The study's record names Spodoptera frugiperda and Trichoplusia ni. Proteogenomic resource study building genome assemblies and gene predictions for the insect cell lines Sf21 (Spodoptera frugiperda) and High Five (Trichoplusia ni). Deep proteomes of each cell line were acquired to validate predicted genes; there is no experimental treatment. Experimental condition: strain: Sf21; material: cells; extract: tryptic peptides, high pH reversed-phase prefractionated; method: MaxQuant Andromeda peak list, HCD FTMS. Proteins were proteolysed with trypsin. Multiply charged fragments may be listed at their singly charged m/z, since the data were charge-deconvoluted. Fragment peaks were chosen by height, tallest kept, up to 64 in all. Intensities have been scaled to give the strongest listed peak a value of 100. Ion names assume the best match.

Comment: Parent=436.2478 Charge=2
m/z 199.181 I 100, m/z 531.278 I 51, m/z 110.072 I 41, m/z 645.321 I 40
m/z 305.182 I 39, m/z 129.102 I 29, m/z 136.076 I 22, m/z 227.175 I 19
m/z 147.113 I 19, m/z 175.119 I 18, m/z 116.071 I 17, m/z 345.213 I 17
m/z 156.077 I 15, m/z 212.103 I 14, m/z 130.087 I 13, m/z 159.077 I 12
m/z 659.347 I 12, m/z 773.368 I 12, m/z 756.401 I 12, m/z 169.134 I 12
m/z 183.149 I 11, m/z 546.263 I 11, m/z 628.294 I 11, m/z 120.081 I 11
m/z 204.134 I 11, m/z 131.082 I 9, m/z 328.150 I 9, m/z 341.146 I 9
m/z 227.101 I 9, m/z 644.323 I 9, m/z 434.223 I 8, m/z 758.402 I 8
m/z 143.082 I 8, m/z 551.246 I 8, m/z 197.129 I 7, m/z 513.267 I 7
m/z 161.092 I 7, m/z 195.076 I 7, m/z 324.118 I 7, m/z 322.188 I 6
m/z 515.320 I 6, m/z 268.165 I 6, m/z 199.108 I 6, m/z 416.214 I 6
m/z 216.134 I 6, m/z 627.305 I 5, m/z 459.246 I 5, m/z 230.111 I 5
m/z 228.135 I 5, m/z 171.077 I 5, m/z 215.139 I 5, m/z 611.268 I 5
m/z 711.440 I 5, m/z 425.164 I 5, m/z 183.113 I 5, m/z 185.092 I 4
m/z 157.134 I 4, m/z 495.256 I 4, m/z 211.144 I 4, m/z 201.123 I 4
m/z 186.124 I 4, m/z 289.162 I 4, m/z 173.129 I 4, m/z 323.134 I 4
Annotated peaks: 147.11 (y(1) +K), 204.13 (y(2) +G), 305.18 (y(3) +T), 434.22 (y(4) +E), 531.28 (y(5) +P), 645.32 (y(6) +N), 758.40 (y(7) +I), 227.18 (b(2) +LI), 129.10 (y(1)-H2O), 130.09 (y(1)-NH3), 186.12 (y(2)-H2O), 416.21 (y(4)-H2O), 513.27 (y(5)-H2O), 627.31 (y(6)-H2O), 628.29 (y(6)-NH3), 199.18 (a(2)), 131.08 (internal-TG-CO), 159.08 (internal-TG), 199.11 (internal-PE-CO), 212.10 (internal-NP), 227.10 (internal-PE), 228.14 (internal-IN), 323.13 (internal-NPE-H2O), 328.15 (internal-PET), 341.15 (internal-NPE)
Likeliest peptide: LINPETGK, 99%
Modifications: none; Cleavages seen: 7 of 7; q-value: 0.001; Measured neutral mass: 870.481 Da